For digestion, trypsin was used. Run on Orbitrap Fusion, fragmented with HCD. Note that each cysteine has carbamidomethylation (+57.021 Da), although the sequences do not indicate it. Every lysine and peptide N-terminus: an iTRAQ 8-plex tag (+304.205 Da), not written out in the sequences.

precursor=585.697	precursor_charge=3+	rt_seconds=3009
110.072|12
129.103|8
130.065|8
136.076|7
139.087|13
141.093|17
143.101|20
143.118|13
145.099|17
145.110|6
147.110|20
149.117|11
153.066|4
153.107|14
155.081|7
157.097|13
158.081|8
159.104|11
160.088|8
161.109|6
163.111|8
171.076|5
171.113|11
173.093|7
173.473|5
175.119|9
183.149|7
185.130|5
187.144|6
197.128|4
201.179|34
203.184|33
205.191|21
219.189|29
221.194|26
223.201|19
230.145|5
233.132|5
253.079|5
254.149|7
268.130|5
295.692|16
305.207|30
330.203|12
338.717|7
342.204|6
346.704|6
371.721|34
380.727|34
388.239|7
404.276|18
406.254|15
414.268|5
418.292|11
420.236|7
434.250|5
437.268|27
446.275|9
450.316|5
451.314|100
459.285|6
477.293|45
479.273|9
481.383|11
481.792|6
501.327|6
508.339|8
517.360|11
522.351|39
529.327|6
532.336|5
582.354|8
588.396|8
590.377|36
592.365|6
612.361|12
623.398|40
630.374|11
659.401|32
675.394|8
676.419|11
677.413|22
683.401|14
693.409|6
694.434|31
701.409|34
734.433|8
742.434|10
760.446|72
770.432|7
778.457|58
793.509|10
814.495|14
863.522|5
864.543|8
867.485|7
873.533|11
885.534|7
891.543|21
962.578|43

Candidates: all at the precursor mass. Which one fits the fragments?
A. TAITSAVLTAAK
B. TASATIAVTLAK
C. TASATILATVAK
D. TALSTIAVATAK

Chosen: D (TALSTIAVATAK). Matched b and y ion counts: 7 for A, 4 for B, 6 for C and 13 for D.

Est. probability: 99%
Interpreted peaks: 451.314 -> y1+ +K, 522.351 -> y2+ +A, 623.398 -> y3+ +T, 694.434 -> y4+ +A, 793.509 -> y5+ +V, 864.543 -> y6+ +A, 406.254 -> b1+ +T, 477.293 -> b2+ +A, 590.377 -> b3+ +L, 677.413 -> b4+ +S, 778.457 -> b5+ +T, 891.543 -> b6+ +I, 962.578 -> b7+ +A, 676.419 -> y4-H2O+, 338.717 -> y4-H2O++, 459.285 -> b2-H2O+, 659.401 -> b4-H2O+, 760.446 -> b5-H2O+, 873.533 -> b6-H2O+